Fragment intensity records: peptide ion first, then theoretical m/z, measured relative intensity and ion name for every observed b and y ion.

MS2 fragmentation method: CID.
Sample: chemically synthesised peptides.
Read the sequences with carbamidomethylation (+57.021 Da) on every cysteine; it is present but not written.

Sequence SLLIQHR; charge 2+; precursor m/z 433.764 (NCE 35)
175.119, 9 y_1 / 201.123, 33 b_2 / 277.164, 3 y_4++ / 312.178, 20 y_2 / 314.207, 38 b_3 / 333.706, 100 y_5++ / 390.248, 9 y_6++ / 427.292, 4 b_4 / 440.236, 38 y_3 / 553.320, 66 y_4
555.350, 2 b_5 / 666.405, 63 y_5 / 692.409, 7 b_6 / 779.489, 1 y_6

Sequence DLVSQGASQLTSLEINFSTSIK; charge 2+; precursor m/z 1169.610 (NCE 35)
328.187, 1 b_3 / 347.229, 2 y_3 / 415.219, 1 b_4 / 448.277, 5 y_4 / 535.309, 19 y_5 / 543.277, 3 b_5 / 600.299, 3 b_6 / 670.359, 3 y_12++ / 671.336, 9 b_7 / 682.377, 17 y_6
726.901, 2 y_13++ / 758.368, 18 b_8 / 790.930, 2 y_14++ / 796.420, 69 y_7 / 834.446, 1 y_15++ / 886.427, 11 b_9 / 898.475, 1 y_17++ / 909.504, 46 y_8 / 962.505, 14 y_18++ / 999.511, 35 b_10
1006.021, 44 y_19++ / 1038.547, 100 y_9 / 1055.555, 14 y_20++ / 1100.558, 26 b_11 / 1112.097, 5 y_21++ / 1151.631, 73 y_10 / 1187.590, 4 b_12 / 1238.663, 66 y_11 / 1300.674, 23 b_13 / 1339.710, 75 y_12
1429.717, 20 b_14 / 1452.794, 40 y_13 / 1542.801, 27 b_15 / 1580.853, 15 y_14 / 1656.844, 6 b_16 / 1667.885, 32 y_15 / 1738.922, 6 y_16 / 1795.944, 21 y_17 / 1803.912, 14 b_17 / 1890.944, 4 b_18
1924.002, 3 y_18 / 1991.992, 2 b_19

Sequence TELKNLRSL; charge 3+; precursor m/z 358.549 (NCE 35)
132.102, 3 y_1 / 188.121, 1 y_3++ / 219.134, 2 y_2 / 231.098, 14 b_2 / 236.642, 1 b_4++ / 244.663, 1 y_4++ / 293.663, 2 b_5++ / 301.685, 4 y_5++ / 344.182, 2 b_3 / 350.205, 11 b_6++
365.732, 3 y_6++ / 375.235, 3 y_3 / 422.274, 100 y_7++ / 428.256, 1 b_7++ / 471.772, 3 b_8++ / 472.277, 3 b_4 / 486.795, 23 y_8++ / 488.319, 3 y_4 / 586.320, 1 b_5 / 602.362, 5 y_5
730.457, 1 y_6

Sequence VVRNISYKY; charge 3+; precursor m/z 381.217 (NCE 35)
178.126, 1 b_3++ / 182.081, 7 y_1 / 199.144, 11 b_2 / 235.148, 1 b_4++ / 237.123, 1 y_3++ / 280.639, 11 y_4++ / 291.690, 22 b_5++ / 310.176, 4 y_2 / 335.206, 23 b_6++ / 337.181, 5 y_5++
355.245, 1 b_3 / 394.203, 1 y_6++ / 416.737, 1 b_7++ / 469.288, 12 b_4 / 472.253, 100 y_7++ / 473.239, 45 y_3 / 480.785, 3 b_8++ / 521.788, 42 y_8++ / 560.271, 56 y_4 / 582.372, 8 b_5
669.404, 1 b_6 / 673.356, 1 y_5 / 787.398, 1 y_6 / 832.468, 1 b_7

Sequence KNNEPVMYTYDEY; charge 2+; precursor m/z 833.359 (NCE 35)
243.145, 1 b_2 / 311.124, 4 y_2 / 357.188, 1 b_3 / 407.200, 3 b_7++ / 426.151, 8 y_3 / 486.231, 30 b_4 / 488.731, 1 b_8++ / 539.255, 4 b_9++ / 583.283, 3 b_5 / 589.214, 14 y_4
620.787, 5 b_10++ / 678.300, 10 b_11++ / 682.352, 51 b_6 / 690.262, 52 y_5 / 742.822, 92 b_12++ / 813.392, 78 b_7 / 853.325, 41 y_6 / 976.456, 100 b_8 / 984.366, 32 y_7 / 1077.503, 33 b_9
1083.434, 2 y_8 / 1180.487, 56 y_9 / 1240.567, 26 b_10 / 1309.529, 1 y_10 / 1355.594, 19 b_11 / 1423.572, 1 y_11 / 1484.636, 4 b_12 / 1537.615, 1 y_12

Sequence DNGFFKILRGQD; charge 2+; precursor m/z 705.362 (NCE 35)
230.077, 3 b_2 / 262.103, 1 y_2 / 287.099, 4 b_3 / 319.125, 4 y_3 / 355.169, 1 b_6++ / 415.248, 2 y_7++ / 434.167, 3 b_4 / 468.253, 1 b_8++ / 475.226, 13 y_4 / 488.782, 5 y_8++
546.303, 10 b_9++ / 562.317, 8 y_9++ / 574.814, 6 b_10++ / 581.235, 7 b_5 / 588.310, 29 y_5 / 590.827, 26 y_10++ / 638.844, 20 b_11++ / 647.849, 100 y_11++ / 701.394, 1 y_6 / 709.330, 1 b_6
822.414, 8 b_7 / 829.489, 20 y_7 / 935.499, 5 b_8 / 976.557, 23 y_8 / 1091.600, 3 b_9 / 1123.626, 2 y_9 / 1148.621, 2 b_10 / 1180.647, 2 y_10 / 1276.680, 1 b_11 / 1294.690, 1 y_11

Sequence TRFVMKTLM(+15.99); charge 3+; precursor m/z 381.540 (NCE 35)
166.053, 49 y_1 / 203.116, 3 b_3++ / 252.650, 16 b_4++ / 254.644, 4 y_4++ / 258.156, 12 b_2 / 279.137, 11 y_2 / 318.170, 28 b_5++ / 320.164, 54 y_5++ / 369.698, 28 y_6++ / 382.218, 1 b_6++
405.224, 40 b_3 / 432.742, 8 b_7++ / 443.232, 7 y_7++ / 489.284, 100 b_8++ / 504.293, 73 b_4 / 508.280, 86 y_4 / 521.283, 5 y_8++ / 635.333, 23 b_5 / 639.320, 83 y_5 / 738.389, 1 y_6
763.428, 1 b_6